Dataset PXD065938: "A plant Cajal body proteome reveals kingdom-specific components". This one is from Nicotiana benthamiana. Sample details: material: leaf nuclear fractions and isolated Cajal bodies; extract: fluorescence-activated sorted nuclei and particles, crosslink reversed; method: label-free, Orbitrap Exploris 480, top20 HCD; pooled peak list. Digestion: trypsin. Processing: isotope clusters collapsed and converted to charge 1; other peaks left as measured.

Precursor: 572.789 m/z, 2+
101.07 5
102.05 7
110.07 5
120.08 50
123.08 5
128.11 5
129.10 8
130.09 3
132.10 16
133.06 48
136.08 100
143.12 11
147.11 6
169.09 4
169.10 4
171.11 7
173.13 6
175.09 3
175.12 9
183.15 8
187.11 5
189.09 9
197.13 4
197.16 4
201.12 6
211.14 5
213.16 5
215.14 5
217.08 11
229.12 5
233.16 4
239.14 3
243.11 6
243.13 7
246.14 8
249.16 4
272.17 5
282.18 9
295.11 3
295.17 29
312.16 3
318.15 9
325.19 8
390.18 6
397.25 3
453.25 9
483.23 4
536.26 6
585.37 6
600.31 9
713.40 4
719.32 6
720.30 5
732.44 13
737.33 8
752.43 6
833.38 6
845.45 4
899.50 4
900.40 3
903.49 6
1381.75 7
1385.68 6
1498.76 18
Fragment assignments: y1 (132.10), y2 (295.17), b2 (171.11), b3 (318.15), b5 (536.26), b7 (737.33), b7-H2O (719.32), b7-NH3 (720.30), b8-NH3 (833.38), a2 (143.12), SL-CO internal (173.13), SL internal (201.12), M(+15.99)F internal (295.11), imm F (120.08), imm Y (136.08)
Peptide call: GIM(+15.99)FANSLYL
Probability correct: 0.99
Elemental formula: C53H81N11O15S; Monoisotopic mass: 1143.5634 Da; Share of listed intensity explained: 44%; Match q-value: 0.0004; Measured neutral mass: 1143.563 Da; Residues the ladder does not order: G1-I2, F4-A5, N6-S7